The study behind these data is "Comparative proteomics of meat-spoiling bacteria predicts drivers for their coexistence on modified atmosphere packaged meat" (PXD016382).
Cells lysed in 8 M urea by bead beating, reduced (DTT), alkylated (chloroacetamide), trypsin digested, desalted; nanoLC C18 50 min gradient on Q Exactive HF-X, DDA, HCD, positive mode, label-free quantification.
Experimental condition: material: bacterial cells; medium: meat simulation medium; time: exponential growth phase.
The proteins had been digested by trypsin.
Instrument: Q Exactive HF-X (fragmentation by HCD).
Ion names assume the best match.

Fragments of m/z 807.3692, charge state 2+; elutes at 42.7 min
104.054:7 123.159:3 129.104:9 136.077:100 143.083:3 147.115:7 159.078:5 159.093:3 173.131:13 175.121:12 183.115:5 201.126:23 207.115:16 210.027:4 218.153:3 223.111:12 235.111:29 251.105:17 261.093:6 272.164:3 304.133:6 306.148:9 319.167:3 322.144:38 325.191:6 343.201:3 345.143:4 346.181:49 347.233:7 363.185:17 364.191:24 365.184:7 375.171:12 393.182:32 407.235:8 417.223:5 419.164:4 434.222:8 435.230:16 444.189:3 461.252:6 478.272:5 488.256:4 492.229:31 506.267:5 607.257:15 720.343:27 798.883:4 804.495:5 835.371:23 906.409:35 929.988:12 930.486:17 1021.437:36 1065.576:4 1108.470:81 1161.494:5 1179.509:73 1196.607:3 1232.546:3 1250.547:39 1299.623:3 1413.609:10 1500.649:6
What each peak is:
* 136.077 = Y immonium
* 1108.470 = y10
* 1179.509 = y11
* 346.181 = b3-H2O
* 1250.547 = y12
* 322.144 = int(SYA)
* 1021.437 = y9
* 906.409 = y8
* 393.182 = int(SYAA)
* 492.229 = y4
* 235.111 = int(YA)
* 720.343 = y6
* 364.191 = b3
* 201.126 = b2
* 835.371 = y7
* 251.105 = int(SY)
* 363.185 = y3
* 207.115 = int(YA-CO)
* 435.230 = b4
* 607.257 = y5
* 173.131 = a2
* 223.111 = int(SY-CO)
* 175.121 = y1
* 1413.609 = y13
* 306.148 = int(YAA)
* 407.235 = a4
* 104.054 = M immonium
* 1500.649 = y14
* 304.133 = int(SYA-H2O)
* 506.267 = b5
* 1161.494 = y11-H2O
* 183.115 = b2-H2O
* 478.272 = a5
* 417.223 = b4-H2O
* 488.256 = b5-H2O
* 345.143 = int(AASD)
* 1232.546 = y12-H2O
* 143.083 = int(AA)
Best hit: ISYAASDADLDEGMR (99%)
Modifications: none
Molecular formula: C66H104N18O27S
Monoisotopic mass: 1612.7039 Da
Mass error: +12.4 ppm
Matched intensity: 85%
Order taken from the database: G13-M14
Likely interfering peptide: SAMEMNM[Oxidation]STVAVTVK [z=2] - y1 147.115, b2 159.078, y3 347.233, b4 419.164, y8 804.495, y10 1065.576